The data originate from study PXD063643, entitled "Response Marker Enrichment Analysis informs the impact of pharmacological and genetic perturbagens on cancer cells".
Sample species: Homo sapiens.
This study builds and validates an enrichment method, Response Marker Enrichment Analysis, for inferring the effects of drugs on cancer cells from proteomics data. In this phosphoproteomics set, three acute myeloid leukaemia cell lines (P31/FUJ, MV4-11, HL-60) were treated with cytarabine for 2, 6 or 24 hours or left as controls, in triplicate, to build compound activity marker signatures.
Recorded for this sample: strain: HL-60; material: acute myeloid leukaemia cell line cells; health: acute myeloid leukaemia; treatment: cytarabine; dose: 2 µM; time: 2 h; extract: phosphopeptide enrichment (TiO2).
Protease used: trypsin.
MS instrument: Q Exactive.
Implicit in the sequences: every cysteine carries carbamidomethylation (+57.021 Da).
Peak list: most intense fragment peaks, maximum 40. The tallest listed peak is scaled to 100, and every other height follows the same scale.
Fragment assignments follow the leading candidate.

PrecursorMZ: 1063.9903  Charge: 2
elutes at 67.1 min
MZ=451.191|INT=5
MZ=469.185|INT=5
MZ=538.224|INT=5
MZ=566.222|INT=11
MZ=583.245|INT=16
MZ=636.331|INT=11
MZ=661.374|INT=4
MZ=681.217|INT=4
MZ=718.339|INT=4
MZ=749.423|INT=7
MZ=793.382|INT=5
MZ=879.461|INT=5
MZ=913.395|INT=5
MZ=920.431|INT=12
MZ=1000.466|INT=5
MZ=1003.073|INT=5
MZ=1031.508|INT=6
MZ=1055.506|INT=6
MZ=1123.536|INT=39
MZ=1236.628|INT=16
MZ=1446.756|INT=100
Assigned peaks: 636.331 [y6], 749.423 [y7 +L], 1123.536 [y11], 1236.628 [y12 +L], 1446.756 [y14 +PL], 681.217 [b6], 583.245 [b6-H3PO4], 793.382 [b8-H3PO4]
Likeliest peptide: VGDS(+79.97)QNPLLSDGDLSTMIGK, fairly confident
Mods: phosphorylation on S4
Theoretical neutral mass: 2125.9603 Da
Explained intensity: 72%
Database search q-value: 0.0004
Measured neutral mass: 2125.966 Da